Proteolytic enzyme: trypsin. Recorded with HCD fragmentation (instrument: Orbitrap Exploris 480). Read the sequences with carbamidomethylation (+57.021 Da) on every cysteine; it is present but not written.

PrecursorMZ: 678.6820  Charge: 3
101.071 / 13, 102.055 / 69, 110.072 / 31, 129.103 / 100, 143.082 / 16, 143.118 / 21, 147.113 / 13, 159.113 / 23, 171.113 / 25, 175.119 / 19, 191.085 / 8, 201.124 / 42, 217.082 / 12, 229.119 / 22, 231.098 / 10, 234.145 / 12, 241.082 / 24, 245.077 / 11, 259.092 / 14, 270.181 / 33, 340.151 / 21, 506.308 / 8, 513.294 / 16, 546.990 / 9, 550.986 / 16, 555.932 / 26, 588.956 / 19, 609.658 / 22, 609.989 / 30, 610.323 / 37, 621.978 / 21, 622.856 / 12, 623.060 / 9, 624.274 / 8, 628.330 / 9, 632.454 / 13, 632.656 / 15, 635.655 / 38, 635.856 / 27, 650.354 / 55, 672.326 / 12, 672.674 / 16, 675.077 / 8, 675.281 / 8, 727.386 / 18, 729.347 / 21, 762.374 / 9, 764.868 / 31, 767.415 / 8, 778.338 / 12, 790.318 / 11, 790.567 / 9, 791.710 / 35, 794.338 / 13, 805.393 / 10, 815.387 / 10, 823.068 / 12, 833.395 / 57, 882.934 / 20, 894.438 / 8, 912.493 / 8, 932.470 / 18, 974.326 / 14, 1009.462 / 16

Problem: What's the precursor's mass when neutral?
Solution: Neutral mass = 3 × (m/z − 1.00728) = 2033.024 Da.

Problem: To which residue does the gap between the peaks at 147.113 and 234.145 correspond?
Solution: The step is 87.032; serine (S) has residue mass 87.032 and matches it.

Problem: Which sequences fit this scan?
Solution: AVVVHADSDDLGKGGHELSK, firm

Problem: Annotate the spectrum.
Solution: {"147.113": "y1", "234.145": "y2", "727.386": "y7", "912.493": "y9", "513.294": "y10²⁺", "729.347": "y14²⁺", "764.868": "y15²⁺", "833.395": "y16²⁺", "882.934": "y17²⁺", "588.956": "y17³⁺", "932.470": "y18²⁺", "621.978": "y18³⁺", "171.113": "b2", "270.181": "b3", "506.308": "b5", "894.438": "b9", "1009.462": "b10", "129.103": "y1-H2O", "143.118": "a2", "672.674": "precursor-H2O³⁺", "102.055": "imm. E", "110.072": "imm. H"}